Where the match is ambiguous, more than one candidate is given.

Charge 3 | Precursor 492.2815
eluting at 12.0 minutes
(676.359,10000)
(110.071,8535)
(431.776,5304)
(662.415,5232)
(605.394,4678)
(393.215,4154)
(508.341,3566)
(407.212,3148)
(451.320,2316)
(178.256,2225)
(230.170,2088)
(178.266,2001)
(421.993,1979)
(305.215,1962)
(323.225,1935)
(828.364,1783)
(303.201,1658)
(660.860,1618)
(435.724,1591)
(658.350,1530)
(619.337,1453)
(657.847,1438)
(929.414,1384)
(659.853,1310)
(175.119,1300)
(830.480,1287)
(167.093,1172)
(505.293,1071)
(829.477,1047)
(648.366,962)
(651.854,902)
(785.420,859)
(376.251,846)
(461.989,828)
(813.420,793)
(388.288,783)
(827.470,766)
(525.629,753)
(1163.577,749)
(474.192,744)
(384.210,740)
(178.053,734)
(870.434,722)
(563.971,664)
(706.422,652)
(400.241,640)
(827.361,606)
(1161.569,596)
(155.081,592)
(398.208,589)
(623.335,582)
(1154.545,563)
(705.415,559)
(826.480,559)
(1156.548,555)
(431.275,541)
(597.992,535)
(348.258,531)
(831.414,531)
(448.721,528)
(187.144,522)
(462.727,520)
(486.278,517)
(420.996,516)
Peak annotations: 676.359 (b5); 110.071 (imm. H); 662.415 (y4); 605.394 (y3); 508.341 (y2); 407.212 (b6^2); 451.320 (y1); 305.215 (cleaved tag); 303.201 (y3^2); 435.724 (b7^2); 658.350 (b5-H2O); 619.337 (b4); 505.293 (b2); 648.366 (a5); 785.420 (a6); 376.251 (b1); 813.420 (b6); 870.434 (b7); 400.241 (y5^2); 155.081 (int GP); 398.208 (b6-H2O^2); 348.258 (a1); 486.278 (precursor-H2O^3)
Shortlist:
1) [+304.2071]-AEGGGHGPGK[+304.2071] (99%)
Mods: a TMTpro tag on the N-terminus and a TMTpro tag on K10
Monoisotopic mass: 1473.8185 Da
Precursor error: +2.8 ppm
Backbone bonds with an ion: 8 of 9
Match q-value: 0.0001
Taxon: Mus musculus
Neutral mass: 1473.823 Da
Residues the ladder does not order: none

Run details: Sample organism: Mus musculus. Recorded for this sample: material: heart. Enzyme used for proteolysis: trypsin. Fragmentation was carried out by HCD, with Orbitrap Fusion Lumos as the instrument.